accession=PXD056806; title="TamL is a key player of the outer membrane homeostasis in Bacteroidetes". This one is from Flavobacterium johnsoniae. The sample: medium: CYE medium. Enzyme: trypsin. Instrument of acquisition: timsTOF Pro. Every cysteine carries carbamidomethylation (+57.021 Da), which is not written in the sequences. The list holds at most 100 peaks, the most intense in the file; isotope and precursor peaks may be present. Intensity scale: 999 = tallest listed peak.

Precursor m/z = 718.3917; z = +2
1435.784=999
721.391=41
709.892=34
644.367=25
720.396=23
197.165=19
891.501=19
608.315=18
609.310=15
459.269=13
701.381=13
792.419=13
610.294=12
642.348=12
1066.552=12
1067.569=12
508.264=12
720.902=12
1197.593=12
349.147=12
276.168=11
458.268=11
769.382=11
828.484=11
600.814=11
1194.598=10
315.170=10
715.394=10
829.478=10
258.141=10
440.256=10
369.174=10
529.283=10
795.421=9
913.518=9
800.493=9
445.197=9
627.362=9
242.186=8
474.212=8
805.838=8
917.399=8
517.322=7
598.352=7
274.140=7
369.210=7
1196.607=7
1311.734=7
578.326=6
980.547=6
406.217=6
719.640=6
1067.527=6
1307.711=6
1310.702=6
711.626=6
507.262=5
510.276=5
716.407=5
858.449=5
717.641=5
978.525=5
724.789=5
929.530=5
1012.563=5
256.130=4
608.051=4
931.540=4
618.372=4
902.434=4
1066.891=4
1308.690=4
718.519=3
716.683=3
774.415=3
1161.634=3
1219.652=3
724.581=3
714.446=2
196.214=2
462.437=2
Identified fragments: y4 406.217 | y5 +T 507.262 | y6 +T 608.315 | y7 +I 721.391 | y8 +A 792.419 | y9 +V 891.501 | y10 +S 978.525 | y12 +ES 1194.598 | y13 +L 1307.711 | b2 +KL 242.186 | b4 +ES 458.268 | b6 +SV 644.367 | b7 +A 715.394 | b8 +I 828.484 | b9 +T 929.530 | b11 +TM 1161.634 | y3-NH3 258.141 | y8-H2O 774.415 | b4-H2O 440.256 | b10-H2O 1012.563 | b12-H2O(2+) 600.814 | a8 800.493 | p-NH3(2+) 709.892 | p 1435.784
Candidates, best first:
- KLESSVAITTMGAK, 0.90
Mods: none
Formula: C61H110N16O21S
Calculated mass: 1434.7752 Da
Precursor error: -4.4 ppm
Explained intensity: 74%
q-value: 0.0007
Species: Flavobacterium johnsoniae
Precursor neutral mass: 1434.769 Da
Order not fixed by the main ion series: E3-S4, G12-K14